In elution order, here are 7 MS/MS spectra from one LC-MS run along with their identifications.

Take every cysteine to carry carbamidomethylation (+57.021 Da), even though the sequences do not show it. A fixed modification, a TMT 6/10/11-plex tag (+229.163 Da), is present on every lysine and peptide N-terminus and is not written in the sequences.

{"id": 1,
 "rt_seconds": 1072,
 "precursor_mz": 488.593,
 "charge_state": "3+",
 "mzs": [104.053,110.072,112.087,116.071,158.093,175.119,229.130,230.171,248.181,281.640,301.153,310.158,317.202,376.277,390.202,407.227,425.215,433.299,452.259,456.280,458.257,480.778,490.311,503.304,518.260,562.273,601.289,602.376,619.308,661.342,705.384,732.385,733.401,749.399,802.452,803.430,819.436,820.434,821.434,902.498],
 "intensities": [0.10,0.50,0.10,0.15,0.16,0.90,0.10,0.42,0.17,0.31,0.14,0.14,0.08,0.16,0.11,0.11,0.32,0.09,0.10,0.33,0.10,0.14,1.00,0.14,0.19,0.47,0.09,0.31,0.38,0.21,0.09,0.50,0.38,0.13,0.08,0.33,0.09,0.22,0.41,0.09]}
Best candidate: CQTLAVHSYR (0.99)
PTMs: only the fixed ones | Share of listed intensity explained: 51% | Observed mass: 1462.757 Da
What each peak is: [(175.119, "y1+"), (732.385, "b4+"), (110.072, "Imm-H"), (562.273, "y4+"), (230.171, "cleaved tag"), (619.308, "b3+"), (803.430, "b5+"), (425.215, "y3+"), (281.640, "y4++"), (661.342, "y5+"), (518.260, "b2+"), (158.093, "y1-NH3+"), (390.202, "b1+"), (112.087, "Imm-R-NH3"), (902.498, "b6+")]

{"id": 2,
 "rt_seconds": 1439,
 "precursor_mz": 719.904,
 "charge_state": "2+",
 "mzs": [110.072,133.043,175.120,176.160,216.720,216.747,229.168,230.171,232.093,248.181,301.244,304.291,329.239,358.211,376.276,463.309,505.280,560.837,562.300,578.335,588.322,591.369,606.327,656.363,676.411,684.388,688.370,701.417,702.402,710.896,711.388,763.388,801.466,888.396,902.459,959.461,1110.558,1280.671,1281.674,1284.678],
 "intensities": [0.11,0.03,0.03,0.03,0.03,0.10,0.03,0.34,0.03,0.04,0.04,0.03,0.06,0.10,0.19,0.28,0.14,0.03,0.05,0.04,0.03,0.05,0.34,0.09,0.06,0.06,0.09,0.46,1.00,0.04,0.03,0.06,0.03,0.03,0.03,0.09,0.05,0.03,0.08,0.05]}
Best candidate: VTSMDQTAK (0.85)
PTMs: only the fixed ones | Share of listed intensity explained: 20% | Observed mass: 1437.793 Da
What each peak is: [(230.171, "cleaved tag"), (376.276, "y1+"), (329.239, "b1+"), (763.388, "b5+"), (676.411, "y4+"), (1110.558, "y8+"), (301.244, "a1+"), (710.896, "p-H2O++"), (711.388, "p-NH3++")]

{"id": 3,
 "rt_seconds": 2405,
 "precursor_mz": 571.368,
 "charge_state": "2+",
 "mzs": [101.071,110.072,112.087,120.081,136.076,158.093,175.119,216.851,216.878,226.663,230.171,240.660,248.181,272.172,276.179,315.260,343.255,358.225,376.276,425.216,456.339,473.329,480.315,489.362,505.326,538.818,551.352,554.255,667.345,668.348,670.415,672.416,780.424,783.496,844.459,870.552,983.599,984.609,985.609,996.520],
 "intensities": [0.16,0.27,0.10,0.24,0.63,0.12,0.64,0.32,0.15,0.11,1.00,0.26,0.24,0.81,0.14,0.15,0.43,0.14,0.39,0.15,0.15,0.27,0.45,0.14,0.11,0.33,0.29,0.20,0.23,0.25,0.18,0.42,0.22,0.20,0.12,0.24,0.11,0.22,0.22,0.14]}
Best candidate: QLQALLAR (0.90)
PTMs: only the fixed ones | Share of listed intensity explained: 23% | Observed mass: 1140.721 Da
What each peak is: [(230.171, "cleaved tag"), (175.119, "y1+"), (783.496, "b5+"), (670.415, "b4+"), (101.071, "Imm-Q"), (358.225, "b1+"), (158.093, "y1-NH3+"), (112.087, "Imm-R-NH3")]
Probable co-eluting peptide: IHAYSQLLESYR, 3+, precursor 570.31. Ions: y3+ 425.216, b2+ 480.315, b3+ 551.352, y4+ 554.255, y5+ 667.345, y6+ 780.424

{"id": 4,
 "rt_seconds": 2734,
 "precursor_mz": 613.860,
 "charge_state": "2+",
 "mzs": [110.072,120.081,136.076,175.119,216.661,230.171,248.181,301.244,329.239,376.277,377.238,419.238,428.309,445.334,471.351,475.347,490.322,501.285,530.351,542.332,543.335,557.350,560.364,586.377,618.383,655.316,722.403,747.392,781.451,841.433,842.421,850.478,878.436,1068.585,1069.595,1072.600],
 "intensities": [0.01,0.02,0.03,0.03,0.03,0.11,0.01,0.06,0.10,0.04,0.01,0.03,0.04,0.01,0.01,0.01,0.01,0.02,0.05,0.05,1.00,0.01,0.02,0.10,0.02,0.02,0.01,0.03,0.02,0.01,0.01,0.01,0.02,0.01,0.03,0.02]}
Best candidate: FIQYLASR (0.90)
PTMs: only the fixed ones | Share of listed intensity explained: 13% | Observed mass: 1225.705 Da
What each peak is: [(230.171, "cleaved tag"), (175.119, "y1+"), (136.076, "Imm-Y"), (618.383, "b3+"), (781.451, "b4+"), (120.081, "Imm-F"), (377.238, "b1+"), (850.478, "y7+"), (490.322, "b2+")]

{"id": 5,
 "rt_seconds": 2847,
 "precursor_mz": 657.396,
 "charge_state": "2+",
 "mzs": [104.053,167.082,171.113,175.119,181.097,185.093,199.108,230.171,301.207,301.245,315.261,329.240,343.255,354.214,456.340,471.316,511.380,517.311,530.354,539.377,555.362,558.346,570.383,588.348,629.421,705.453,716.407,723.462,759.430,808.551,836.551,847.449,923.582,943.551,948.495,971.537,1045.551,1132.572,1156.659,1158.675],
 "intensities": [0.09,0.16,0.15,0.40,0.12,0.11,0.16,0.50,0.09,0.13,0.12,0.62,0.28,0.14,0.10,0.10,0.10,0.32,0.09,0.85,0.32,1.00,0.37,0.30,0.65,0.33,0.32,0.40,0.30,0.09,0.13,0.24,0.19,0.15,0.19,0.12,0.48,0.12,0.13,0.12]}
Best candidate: LLMGDLAPVR (0.99)
PTMs: only the fixed ones | Share of listed intensity explained: 24% | Observed mass: 1312.777 Da
What each peak is: [(230.171, "cleaved tag"), (175.119, "y1+"), (555.362, "y5+"), (759.430, "b5+"), (343.255, "b1+"), (943.551, "b7+"), (354.214, "y3-NH3+"), (315.261, "a1+"), (971.537, "y9+"), (456.340, "b2+"), (104.053, "Imm-M")]
Probable co-eluting peptide: VPLPSLSPTMQAGTIAR, 3+, precursor 656.71. Ions: y5+ 517.311, b3+ 539.377, y6+ 588.348, y7+ 716.407, b5+ 723.462, b6+ 836.551, y8+ 847.449, b7+ 923.582, y9+ 948.495, y10+ 1045.551

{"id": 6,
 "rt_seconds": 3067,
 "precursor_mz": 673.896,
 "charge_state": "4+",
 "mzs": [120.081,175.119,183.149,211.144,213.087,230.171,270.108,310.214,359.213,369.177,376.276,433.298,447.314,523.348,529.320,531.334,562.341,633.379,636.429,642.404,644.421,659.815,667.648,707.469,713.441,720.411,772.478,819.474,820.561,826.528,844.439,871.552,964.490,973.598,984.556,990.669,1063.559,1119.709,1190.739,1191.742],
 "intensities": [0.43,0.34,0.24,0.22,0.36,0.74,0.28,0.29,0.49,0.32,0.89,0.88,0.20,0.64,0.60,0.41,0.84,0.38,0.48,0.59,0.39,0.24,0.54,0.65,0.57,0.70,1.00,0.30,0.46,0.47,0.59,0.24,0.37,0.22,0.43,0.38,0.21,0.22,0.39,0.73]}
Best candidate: SLTLQPDPIVVPGDVIVSAEGK (0.90)
PTMs: only the fixed ones | Share of listed intensity explained: 42% | Observed mass: 2691.555 Da
What each peak is: [(772.478, "b5+"), (376.276, "y1+"), (433.298, "y2+"), (562.341, "y3+"), (230.171, "cleaved tag"), (720.411, "y5+"), (984.556, "b7+"), (531.334, "b3+"), (644.421, "b4+"), (633.379, "y4+"), (369.177, "internal VPGD"), (819.474, "y6+"), (310.214, "internal PIV"), (270.108, "internal PGD")]

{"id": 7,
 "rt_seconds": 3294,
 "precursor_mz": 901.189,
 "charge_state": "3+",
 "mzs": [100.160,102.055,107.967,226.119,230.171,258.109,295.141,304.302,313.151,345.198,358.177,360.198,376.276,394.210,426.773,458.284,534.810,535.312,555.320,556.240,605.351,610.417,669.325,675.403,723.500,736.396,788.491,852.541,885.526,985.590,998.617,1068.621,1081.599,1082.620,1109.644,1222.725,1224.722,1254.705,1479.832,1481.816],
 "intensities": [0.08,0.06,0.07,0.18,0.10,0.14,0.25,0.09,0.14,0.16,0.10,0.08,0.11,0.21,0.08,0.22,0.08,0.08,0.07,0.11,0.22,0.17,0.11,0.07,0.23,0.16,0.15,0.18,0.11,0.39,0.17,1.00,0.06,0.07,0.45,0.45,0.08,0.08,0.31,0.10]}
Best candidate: LGPLLEQEIPQSVPGVQTLLGAGR (0.90)
PTMs: only the fixed ones | Share of listed intensity explained: 57% | Observed mass: 2700.545 Da
What each peak is: [(1068.621, "y11+"), (1109.644, "b8+"), (1222.725, "b9+"), (1479.832, "y15+"), (295.141, "internal PQS-H2O"), (723.500, "b5+"), (226.119, "internal PQ"), (852.541, "b6+"), (610.417, "b4+"), (313.151, "internal PQS"), (258.109, "internal EQ"), (230.171, "cleaved tag"), (535.312, "y11++ isotope"), (1254.705, "y13+"), (534.810, "y11++"), (360.198, "y4+"), (102.055, "Imm-E")]

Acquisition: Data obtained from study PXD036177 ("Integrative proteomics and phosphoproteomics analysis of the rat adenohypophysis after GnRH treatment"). The sample derives from Rattus norvegicus. Recorded for this sample: material: adenohypophysis; multiplexed conditions: negative control and GnRH (gonadorelin) treated. Protease: trypsin. Which instrument and fragmentation? Q Exactive HF and HCD.